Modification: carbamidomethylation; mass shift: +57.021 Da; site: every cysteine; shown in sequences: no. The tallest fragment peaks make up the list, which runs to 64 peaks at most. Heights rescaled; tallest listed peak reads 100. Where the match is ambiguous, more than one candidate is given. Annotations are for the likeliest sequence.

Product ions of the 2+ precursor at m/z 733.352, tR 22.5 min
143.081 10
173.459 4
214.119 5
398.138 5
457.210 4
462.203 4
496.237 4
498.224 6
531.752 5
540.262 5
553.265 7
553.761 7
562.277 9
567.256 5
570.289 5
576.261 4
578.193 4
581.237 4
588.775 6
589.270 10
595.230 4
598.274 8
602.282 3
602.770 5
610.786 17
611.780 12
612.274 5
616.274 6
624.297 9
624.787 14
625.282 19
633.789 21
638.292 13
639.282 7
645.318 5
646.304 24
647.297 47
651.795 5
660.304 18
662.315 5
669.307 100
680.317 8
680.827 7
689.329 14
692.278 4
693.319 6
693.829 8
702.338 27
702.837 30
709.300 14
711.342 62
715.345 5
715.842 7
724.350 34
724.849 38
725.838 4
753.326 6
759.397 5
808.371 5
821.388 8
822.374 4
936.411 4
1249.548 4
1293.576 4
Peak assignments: no ion series assigned
ID: not identified

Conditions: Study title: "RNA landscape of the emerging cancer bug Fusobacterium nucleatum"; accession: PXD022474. Sampled organism(s): Fusobacterium nucleatum subsp. nucleatum ATCC 23726. Sample details: strain: ATCC 23726. Enzyme: trypsin. Spectra were acquired by HCD fragmentation; the instrument was Orbitrap Fusion.